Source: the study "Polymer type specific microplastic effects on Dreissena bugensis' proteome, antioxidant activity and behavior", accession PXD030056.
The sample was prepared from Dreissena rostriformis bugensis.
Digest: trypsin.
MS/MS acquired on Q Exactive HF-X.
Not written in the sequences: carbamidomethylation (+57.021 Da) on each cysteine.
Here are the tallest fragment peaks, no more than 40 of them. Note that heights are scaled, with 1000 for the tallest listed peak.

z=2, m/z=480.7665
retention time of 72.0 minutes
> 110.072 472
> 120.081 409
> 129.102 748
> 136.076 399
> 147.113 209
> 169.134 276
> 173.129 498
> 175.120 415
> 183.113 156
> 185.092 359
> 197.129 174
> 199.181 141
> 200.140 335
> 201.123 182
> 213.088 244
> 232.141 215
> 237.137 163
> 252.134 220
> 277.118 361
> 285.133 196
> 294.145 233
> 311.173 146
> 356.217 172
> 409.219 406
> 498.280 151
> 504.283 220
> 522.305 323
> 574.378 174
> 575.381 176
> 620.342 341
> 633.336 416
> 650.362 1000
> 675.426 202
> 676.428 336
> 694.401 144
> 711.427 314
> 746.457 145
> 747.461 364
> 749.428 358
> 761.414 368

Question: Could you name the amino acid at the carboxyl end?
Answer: Arginine, R.

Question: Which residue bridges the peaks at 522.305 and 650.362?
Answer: gap=128.057; residue=glutamine (Q); residue mass=128.059

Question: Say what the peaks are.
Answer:
y1 +R 175.120
y3 +FS 409.219
y4 +I 522.305
y5 +Q 650.362
y6 +V 749.428
b3 +NPV 311.173
y5-NH3 633.336
b3-NH3 294.145
imm(F) 120.081

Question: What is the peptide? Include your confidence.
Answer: NPVQIFSR
P(correct): 0.99

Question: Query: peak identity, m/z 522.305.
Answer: The ion observed at m/z 522.305 is y4. It represents the last 4 residues (IFSR), charge 1+.

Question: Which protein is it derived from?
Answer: CCT-beta (DPMN_052626, A0A9D4CLM0, Dreissena polymorpha), residues 5 to 12.

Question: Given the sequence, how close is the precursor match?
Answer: The theoretical value, m/z 480.7667, yields a relative error of -0.4 ppm.